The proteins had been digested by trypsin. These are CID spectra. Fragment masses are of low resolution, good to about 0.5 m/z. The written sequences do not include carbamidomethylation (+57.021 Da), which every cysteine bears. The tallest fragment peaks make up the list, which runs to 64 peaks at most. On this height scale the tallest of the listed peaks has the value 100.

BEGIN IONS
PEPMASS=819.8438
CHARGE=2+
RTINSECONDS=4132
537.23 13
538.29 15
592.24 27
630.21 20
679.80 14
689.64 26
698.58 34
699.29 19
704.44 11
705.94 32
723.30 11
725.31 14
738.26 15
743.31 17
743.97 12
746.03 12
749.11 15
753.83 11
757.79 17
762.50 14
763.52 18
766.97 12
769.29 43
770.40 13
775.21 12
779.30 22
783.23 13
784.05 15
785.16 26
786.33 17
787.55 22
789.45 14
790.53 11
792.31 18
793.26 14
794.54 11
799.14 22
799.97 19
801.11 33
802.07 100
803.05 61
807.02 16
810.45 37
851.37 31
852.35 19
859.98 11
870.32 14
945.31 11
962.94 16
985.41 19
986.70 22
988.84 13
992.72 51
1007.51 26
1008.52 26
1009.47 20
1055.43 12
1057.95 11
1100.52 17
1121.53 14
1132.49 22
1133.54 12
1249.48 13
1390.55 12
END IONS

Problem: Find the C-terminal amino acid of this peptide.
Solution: Lysine, written K.

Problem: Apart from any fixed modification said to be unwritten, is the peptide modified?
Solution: No modification to report.

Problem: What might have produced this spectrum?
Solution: FTEEFDFMAMNEK
Est. probability: 0.99

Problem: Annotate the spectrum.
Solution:
592.24 → y5
723.30 → y6
769.29 → b6
770.40 → b6 isotope
810.45 → p-H2O²⁺
870.32 → y7
985.41 → y8
1100.52 → b9-H2O
1132.49 → y9
1133.54 → y9 isotope
1249.48 → b10
1390.55 → y11

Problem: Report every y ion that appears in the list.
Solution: y5, y6, y7, y8, y9 and y11.

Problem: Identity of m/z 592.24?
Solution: It is y5 at m/z 592.24: the last 5 residues (AMNEK), charge 1+.

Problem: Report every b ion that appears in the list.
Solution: b6 and b10.